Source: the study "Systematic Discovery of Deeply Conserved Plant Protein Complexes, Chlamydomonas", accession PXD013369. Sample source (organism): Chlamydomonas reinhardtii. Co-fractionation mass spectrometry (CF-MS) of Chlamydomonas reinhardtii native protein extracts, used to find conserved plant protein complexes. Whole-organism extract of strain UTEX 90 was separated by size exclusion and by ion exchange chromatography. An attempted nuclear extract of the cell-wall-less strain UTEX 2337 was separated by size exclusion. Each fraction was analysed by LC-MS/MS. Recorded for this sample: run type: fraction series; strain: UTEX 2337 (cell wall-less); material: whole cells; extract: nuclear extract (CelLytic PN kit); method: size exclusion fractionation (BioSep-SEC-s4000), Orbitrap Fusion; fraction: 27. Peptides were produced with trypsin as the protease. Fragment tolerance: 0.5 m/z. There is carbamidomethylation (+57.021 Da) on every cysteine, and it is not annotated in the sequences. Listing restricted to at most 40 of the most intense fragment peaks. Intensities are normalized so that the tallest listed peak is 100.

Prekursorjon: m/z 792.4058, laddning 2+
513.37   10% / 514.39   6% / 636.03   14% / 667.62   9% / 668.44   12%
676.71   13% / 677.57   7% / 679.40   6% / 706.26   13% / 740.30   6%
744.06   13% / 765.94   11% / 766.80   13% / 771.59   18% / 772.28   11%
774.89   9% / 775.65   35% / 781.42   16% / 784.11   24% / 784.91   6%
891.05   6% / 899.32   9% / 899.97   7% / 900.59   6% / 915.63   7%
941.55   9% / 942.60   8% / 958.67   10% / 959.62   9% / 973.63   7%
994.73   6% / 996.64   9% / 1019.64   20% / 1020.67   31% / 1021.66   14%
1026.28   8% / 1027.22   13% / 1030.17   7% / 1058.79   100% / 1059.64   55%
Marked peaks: 513.37 (y4) | 676.71 (y11²⁺) | 775.65 (y6) | 1019.64 (y8)
Match: TMQGFPFFDKPIR
Probability: 90%
Modified residues: none; Elemental formula: C75H110N18O18S; Theoretical neutral mass: 1582.7966 Da; Intensity explained: 13%; Species: Chlamydomonas reinhardtii; Stretches of unproven order: T1-M2, Q3-F5, P6-F7, F8-D9, K10-R13